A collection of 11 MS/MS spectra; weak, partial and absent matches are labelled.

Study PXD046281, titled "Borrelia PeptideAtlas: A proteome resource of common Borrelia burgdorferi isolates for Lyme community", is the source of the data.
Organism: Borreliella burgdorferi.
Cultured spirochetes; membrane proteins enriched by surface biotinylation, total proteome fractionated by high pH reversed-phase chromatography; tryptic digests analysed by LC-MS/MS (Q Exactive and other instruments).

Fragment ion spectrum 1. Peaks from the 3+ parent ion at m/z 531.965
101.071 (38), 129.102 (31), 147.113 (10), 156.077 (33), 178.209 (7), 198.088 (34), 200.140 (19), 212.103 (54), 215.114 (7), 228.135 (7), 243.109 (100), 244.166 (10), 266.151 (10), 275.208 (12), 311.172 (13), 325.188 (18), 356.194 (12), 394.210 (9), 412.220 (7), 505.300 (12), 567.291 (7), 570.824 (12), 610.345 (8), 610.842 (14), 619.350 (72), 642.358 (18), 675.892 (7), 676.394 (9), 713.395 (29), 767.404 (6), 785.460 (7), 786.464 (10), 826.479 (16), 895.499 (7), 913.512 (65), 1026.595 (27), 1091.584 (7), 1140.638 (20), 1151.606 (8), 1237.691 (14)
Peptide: no reliable match

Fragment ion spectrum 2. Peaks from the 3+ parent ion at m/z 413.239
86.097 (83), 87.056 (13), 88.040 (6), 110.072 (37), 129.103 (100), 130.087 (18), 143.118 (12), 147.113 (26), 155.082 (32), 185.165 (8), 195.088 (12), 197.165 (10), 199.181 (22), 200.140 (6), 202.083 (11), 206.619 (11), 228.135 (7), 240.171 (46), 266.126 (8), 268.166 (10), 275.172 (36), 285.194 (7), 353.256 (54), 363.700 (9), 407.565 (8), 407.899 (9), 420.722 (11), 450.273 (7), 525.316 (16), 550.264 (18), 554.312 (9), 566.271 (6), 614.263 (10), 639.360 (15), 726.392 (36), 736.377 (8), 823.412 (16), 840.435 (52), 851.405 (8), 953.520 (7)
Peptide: unassigned

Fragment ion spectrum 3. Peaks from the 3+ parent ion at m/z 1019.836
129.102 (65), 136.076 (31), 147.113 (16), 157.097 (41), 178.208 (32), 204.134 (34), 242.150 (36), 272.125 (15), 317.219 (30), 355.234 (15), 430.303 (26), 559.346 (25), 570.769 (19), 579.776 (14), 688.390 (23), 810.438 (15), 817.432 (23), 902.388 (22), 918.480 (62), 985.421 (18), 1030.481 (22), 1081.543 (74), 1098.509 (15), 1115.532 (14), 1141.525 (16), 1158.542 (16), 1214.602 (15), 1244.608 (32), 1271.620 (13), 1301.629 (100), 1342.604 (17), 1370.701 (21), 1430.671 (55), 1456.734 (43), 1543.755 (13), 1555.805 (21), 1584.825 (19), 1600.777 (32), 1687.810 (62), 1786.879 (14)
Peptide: [+42.0106]-LDDGTN[+0.9840]KDKQIVSGLEGYYTEEELLGK
Assignment confidence: secure
Theoretical neutral mass: 3056.4714 Da
Peak labels:
129.102 65 y1-18
136.076 31 Y immonium
147.113 16 y1
157.097 41 unassigned
178.208 32 unassigned
204.134 34 y2
242.150 36 int(QI)
272.125 15 unassigned
317.219 30 y3
355.234 15 unassigned
430.303 26 y4
559.346 25 y5
570.769 19 b10-18^2
579.776 14 unassigned
688.390 23 y6
810.438 15 unassigned
817.432 23 y7
902.388 22 unassigned
918.480 62 y8
985.421 18 unassigned
1030.481 22 unassigned
1081.543 74 y9
1098.509 15 unassigned
1115.532 14 unassigned
1141.525 16 unassigned
1158.542 16 unassigned
1214.602 15 unassigned
1244.608 32 y10
1271.620 13 b11
1301.629 100 y11
1342.604 17 unassigned
1370.701 21 unassigned
1430.671 55 y12
1456.734 43 unassigned
1543.755 13 y13
1555.805 21 unassigned
1584.825 19 unassigned
1600.777 32 y14
1687.810 62 y15
1786.879 14 y16

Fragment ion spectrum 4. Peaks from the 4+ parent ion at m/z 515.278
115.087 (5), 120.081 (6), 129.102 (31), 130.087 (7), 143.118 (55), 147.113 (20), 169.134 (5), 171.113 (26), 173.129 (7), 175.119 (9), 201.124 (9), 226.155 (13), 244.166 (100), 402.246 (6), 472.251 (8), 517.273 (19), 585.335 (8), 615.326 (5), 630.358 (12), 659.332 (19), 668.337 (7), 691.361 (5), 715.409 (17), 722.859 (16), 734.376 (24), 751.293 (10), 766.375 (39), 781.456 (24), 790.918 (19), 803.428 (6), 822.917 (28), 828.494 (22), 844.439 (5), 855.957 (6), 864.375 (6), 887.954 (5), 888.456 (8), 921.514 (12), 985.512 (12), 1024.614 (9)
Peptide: unknown

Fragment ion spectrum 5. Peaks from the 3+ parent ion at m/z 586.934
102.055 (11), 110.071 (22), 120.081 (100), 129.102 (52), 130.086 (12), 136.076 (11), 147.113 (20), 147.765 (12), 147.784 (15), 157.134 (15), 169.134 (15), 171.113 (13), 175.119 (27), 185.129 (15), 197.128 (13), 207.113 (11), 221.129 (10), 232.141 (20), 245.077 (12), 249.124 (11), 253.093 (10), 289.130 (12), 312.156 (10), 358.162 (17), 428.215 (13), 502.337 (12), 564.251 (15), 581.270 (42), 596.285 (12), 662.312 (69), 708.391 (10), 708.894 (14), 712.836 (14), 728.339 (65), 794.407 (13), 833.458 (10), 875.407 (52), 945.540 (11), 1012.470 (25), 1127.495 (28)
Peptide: [+42.0106]-GSFTPVDHFFGYEGR picked at isotope +1
Assignment confidence: secure
Theoretical neutral mass: 1756.7845 Da
Peak labels:
102.055 11 E immonium
110.071 22 H immonium
120.081 100 F immonium
129.102 52 unassigned
130.086 12 unassigned
136.076 11 Y immonium
147.113 20 unassigned
147.765 12 unassigned
147.784 15 unassigned
157.134 15 unassigned
169.134 15 int(PV-28)
171.113 13 unassigned
175.119 27 y1
185.129 15 unassigned
197.128 13 int(PV)
207.113 11 unassigned
221.129 10 int(FT-28)
232.141 20 y2
245.077 12 unassigned
249.124 11 int(FT)
253.093 10 int(DH)
289.130 12 unassigned
312.156 10 int(PVD)
358.162 17 unassigned
428.215 13 unassigned
502.337 12 unassigned
564.251 15 y9^2
581.270 42 y5
596.285 12 int(PVDHF)
662.312 69 y11^2
708.391 10 unassigned
708.894 14 unassigned
712.836 14 y12^2
728.339 65 y6
794.407 13 unassigned
833.458 10 unassigned
875.407 52 y7
945.540 11 unassigned
1012.470 25 y8
1127.495 28 y9

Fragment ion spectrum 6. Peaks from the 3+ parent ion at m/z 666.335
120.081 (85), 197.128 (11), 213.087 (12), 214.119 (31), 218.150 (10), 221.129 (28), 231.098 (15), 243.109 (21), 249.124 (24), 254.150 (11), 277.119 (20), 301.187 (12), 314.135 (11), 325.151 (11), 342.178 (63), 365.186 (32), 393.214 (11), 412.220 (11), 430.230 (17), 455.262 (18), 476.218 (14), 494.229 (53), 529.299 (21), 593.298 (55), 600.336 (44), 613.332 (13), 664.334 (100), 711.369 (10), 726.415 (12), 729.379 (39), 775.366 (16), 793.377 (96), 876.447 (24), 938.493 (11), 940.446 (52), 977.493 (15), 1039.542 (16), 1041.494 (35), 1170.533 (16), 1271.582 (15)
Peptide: VNQIGTLTETFEAVEM[+15.9949]AK
Assignment confidence: secure
Theoretical neutral mass: 1995.9823 Da
Peak labels:
120.081 85 F immonium
197.128 11 unassigned
213.087 12 int(TE-18)
214.119 31 b2
218.150 10 y2
221.129 28 int(TF-28)
231.098 15 int(TE)
243.109 21 int(NQ)
249.124 24 int(TF)
254.150 11 unassigned
277.119 20 int(FE)
301.187 12 y3-64
314.135 11 unassigned
325.151 11 b3-17
342.178 63 b3
365.186 32 y3
393.214 11 unassigned
412.220 11 unassigned
430.230 17 y4-64
455.262 18 b4
476.218 14 y4-18
494.229 53 y4
529.299 21 y5-64
593.298 55 y5
600.336 44 y6-64
613.332 13 b6
664.334 100 y6
711.369 10 unassigned
726.415 12 b7
729.379 39 y7-64
775.366 16 y7-18
793.377 96 y7
876.447 24 y8-64
938.493 11 b9-18
940.446 52 y8
977.493 15 y9-64
1039.542 16 b10-18
1041.494 35 y9
1170.533 16 y10
1271.582 15 y11

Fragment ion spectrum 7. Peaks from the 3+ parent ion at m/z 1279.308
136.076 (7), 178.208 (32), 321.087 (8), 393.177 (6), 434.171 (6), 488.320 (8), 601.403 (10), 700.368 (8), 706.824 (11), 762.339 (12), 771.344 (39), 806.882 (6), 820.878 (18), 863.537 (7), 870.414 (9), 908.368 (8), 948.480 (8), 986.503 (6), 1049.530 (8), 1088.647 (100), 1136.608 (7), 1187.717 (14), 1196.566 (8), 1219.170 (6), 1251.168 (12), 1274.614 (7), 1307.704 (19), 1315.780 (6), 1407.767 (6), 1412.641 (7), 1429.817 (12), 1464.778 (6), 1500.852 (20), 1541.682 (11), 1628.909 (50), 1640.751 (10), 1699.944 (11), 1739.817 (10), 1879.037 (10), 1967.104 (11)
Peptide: unidentified

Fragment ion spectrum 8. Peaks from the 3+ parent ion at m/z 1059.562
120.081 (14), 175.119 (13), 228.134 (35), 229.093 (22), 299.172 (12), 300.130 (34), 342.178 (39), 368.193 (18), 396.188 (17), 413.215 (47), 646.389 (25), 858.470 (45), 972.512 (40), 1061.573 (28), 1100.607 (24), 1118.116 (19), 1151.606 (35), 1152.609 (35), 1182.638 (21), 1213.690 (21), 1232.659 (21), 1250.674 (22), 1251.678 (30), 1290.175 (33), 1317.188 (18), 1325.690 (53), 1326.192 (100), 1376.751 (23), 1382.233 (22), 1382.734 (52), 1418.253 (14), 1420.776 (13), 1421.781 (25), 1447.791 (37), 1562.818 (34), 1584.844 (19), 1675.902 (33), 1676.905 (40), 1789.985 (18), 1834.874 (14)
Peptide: none found

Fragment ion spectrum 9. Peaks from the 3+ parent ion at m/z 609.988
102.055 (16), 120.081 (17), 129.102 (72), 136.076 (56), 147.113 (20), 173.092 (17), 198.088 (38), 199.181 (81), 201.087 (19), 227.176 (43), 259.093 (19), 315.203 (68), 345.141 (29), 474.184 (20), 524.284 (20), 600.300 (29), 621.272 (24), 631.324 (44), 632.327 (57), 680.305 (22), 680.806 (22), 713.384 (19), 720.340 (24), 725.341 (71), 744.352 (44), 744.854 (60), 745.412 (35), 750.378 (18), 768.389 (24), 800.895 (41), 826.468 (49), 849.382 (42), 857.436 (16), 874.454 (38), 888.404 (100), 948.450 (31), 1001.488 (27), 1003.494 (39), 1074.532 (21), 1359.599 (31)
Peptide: ILIKDNELYDFC[+57.0215]RK picked at isotope +1
Assignment confidence: secure
Theoretical neutral mass: 1825.9397 Da
Peak labels:
102.055 16 E immonium
120.081 17 F immonium
129.102 72 y1-18
136.076 56 Y immonium
147.113 20 y1
173.092 17 unassigned
198.088 38 unassigned
199.181 81 a2
201.087 19 unassigned
227.176 43 b2
259.093 19 unassigned
315.203 68 unassigned
345.141 29 unassigned
474.184 20 unassigned
524.284 20 unassigned
600.300 29 unassigned
621.272 24 unassigned
631.324 44 unassigned
632.327 57 unassigned
680.305 22 y10^2
680.806 22 y10^2 isotope
713.384 19 unassigned
720.340 24 unassigned
725.341 71 y5
744.352 44 y11^2
744.854 60 y11^2 isotope
745.412 35 unassigned
750.378 18 unassigned
768.389 24 unassigned
800.895 41 y12^2
826.468 49 b7
849.382 42 unassigned
857.436 16 y13^2
874.454 38 unassigned
888.404 100 y6
948.450 31 unassigned
1001.488 27 y7
1003.494 39 unassigned
1074.532 21 unassigned
1359.599 31 y10

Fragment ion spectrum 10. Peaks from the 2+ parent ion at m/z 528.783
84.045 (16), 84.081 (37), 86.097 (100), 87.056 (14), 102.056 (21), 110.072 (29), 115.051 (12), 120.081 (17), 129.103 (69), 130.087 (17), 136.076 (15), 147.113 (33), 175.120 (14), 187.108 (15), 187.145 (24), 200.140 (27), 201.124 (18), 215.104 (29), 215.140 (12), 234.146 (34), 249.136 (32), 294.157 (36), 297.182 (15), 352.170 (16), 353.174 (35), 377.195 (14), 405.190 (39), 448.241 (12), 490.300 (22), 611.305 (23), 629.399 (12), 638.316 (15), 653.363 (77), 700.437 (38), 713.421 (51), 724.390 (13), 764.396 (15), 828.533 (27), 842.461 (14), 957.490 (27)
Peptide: VDEPQN[+0.9840]LIK
Assignment confidence: probable
Runners-up: VDEPQ[+0.9840]NLIK - outside chance
Theoretical neutral mass: 1055.5499 Da
Peak labels (top candidate):
84.045 16 E-18 immonium
84.081 37 K-17 immonium
86.097 100 L/I immonium
87.056 14 unassigned
102.056 21 E immonium
110.072 29 unassigned
115.051 12 unassigned
120.081 17 unassigned
129.103 69 y1-18
130.087 17 y1-17
136.076 15 unassigned
147.113 33 y1
175.120 14 unassigned
187.108 15 a2
187.145 24 unassigned
200.140 27 unassigned
201.124 18 unassigned
215.104 29 b2
215.140 12 unassigned
234.146 34 unassigned
249.136 32 unassigned
294.157 36 unassigned
297.182 15 unassigned
352.170 16 unassigned
353.174 35 unassigned
377.195 14 unassigned
405.190 39 unassigned
448.241 12 unassigned
490.300 22 unassigned
611.305 23 unassigned
629.399 12 unassigned
638.316 15 unassigned
653.363 77 unassigned
700.437 38 unassigned
713.421 51 y6
724.390 13 unassigned
764.396 15 unassigned
828.533 27 unassigned
842.461 14 y7
957.490 27 y8

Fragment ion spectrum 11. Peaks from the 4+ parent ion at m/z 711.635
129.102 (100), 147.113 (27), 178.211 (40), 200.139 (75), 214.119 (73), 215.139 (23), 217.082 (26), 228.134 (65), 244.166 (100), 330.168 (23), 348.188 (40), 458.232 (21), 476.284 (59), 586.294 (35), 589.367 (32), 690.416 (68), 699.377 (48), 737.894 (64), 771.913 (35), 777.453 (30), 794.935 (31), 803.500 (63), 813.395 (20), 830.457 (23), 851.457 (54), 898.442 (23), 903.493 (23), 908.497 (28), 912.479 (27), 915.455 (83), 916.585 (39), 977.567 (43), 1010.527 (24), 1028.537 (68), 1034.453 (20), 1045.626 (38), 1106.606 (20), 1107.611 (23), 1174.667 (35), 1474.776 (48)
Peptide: ASKGQNISELINLGDQEEILTIKNSK picked at isotope +1
Assignment confidence: probable
Theoretical neutral mass: 2841.5084 Da
Peak labels:
129.102 100 y1-18
147.113 27 y1
178.211 40 unassigned
200.139 75 int(NI-28)
214.119 73 unassigned
215.139 23 int(LT)
217.082 26 int(SE)
228.134 65 int(NI)
244.166 100 unassigned
330.168 23 int(ISE)
348.188 40 y3
458.232 21 b9^2
476.284 59 y4
586.294 35 b6
589.367 32 y5
690.416 68 y6
699.377 48 b7
737.894 64 y13^2
771.913 35 unassigned
777.453 30 unassigned
794.935 31 unassigned
803.500 63 y7
813.395 20 unassigned
830.457 23 unassigned
851.457 54 y15^2
898.442 23 unassigned
903.493 23 unassigned
908.497 28 unassigned
912.479 27 unassigned
915.455 83 b9
916.585 39 y8
977.567 43 unassigned
1010.527 24 b10-18
1028.537 68 b10
1034.453 20 unassigned
1045.626 38 y9
1106.606 20 unassigned
1107.611 23 unassigned
1174.667 35 y10
1474.776 48 y13